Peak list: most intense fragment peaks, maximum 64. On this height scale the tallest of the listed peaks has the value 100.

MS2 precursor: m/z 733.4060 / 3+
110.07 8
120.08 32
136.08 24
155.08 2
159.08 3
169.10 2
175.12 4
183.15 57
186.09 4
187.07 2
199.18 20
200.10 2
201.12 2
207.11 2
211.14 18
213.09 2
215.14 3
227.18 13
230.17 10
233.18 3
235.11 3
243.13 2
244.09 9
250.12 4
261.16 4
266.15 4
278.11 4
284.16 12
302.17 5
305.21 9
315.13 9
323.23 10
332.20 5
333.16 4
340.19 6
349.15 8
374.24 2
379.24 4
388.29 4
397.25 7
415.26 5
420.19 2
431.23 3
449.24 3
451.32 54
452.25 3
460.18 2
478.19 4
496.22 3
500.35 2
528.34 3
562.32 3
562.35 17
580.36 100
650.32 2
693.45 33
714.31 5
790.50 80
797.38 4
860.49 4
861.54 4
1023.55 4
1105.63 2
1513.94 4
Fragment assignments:
451.32	y1
580.36	y2
693.45	y3
790.50	y4
861.54	y5
227.18	b2
415.26	b4
528.34	b5
860.49	b8
1023.55	b9
562.35	y2-18
397.25	b4-18
199.18	a2
500.35	a5
159.08	internal AD-28
169.10	internal AP
183.15	internal PI-28
186.09	internal AN
187.07	internal AD
200.10	internal AGA
201.12	internal LS
207.11	internal YA-28
211.14	internal PI
215.14	internal TL
235.11	internal YA
243.13	internal IE
244.09	internal GAD
250.12	internal NY-28
261.16	internal LF
278.11	internal NY
284.16	internal LST-18
302.17	internal LST
315.13	internal AGAD
332.20	internal LFA
333.16	internal FAN
340.19	internal PIE
349.15	internal ANY
420.19	internal ANYA
449.24	internal STLF
496.22	internal FANY
120.08	immonium F
136.08	immonium Y
305.21	whole tag
First choice: LLSTLFANYAGADAPIEK(+304.21)
Estimated probability: 99%
Mods: a TMTpro tag on K18; Molecular formula: C95[13C]7H161N21[15N]2O30; Calculated mass: 2197.1955 Da; Mass error: +0.3 ppm; Bonds covered: 10 of 17; Protein's organism: Homo sapiens; Measured neutral mass: 2197.196 Da; Order not shown by the fragments: S3-T4, F6-N8, A10-D13

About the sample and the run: This one is from Homo sapiens. The protease used was trypsin. For these measurements the instrument was Q Exactive HF-X. Fragment m/z values are singly charged equivalents where a charge could be assigned, and as recorded otherwise.